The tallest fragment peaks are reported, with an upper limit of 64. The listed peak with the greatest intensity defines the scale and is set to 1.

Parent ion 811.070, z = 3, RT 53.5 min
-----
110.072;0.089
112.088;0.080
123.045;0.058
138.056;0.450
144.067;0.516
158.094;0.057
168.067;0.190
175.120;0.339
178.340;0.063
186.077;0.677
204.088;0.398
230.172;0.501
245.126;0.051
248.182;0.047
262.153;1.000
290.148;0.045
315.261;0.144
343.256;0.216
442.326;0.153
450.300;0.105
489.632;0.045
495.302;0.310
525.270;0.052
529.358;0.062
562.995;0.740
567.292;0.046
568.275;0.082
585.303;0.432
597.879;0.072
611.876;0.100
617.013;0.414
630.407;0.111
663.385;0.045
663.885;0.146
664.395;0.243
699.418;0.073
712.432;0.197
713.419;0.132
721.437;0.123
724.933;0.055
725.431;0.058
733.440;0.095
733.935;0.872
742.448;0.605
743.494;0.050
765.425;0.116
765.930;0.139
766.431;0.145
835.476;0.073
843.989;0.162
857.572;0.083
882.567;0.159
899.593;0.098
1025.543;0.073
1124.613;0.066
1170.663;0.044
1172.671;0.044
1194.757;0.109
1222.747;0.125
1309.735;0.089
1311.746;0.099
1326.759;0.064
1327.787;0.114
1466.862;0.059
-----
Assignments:
175.12 → y1
262.15 → y2
585.30 → y5
343.26 → b1
442.33 → b2
529.36 → b3
630.41 → b4
743.49 → b5
899.59 → b6
450.30 → b6^2+
1222.75 → b9
611.88 → b9^2+
158.09 → y1-NH3
245.13 → y2-NH3
567.29 → y5-H2O
568.28 → y5-NH3
1025.54 → y9-NH3
1124.61 → y10-NH3
882.57 → b6-NH3
315.26 → a1
138.06 → oxonium HexNAc fragment
144.07 → oxonium HexNAc fragment
168.07 → oxonium HexNAc-2H2O
186.08 → oxonium HexNAc-H2O
204.09 → oxonium HexNAc
495.30 → Y0^3+
563.00 → Y1^3+
742.45 → Y0^2+
843.99 → Y1^2+
112.09 → immonium R-NH3
230.17 → tag ion
Top hit: [+229.1629]-LVSTLRPPESR with O-linked sugar of composition HexNAc1Hex1NeuAc2 (+947.323 Da); the site is not settled, good

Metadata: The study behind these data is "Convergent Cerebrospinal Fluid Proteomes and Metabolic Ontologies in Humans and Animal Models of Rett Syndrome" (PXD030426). Organisms in this study: Homo sapiens and Rattus norvegicus. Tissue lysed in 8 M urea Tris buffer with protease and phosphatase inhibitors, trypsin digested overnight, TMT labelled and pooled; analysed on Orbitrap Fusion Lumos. The proteins had been digested by trypsin. Mass spectrometer Orbitrap Fusion Lumos, fragmentation HCD.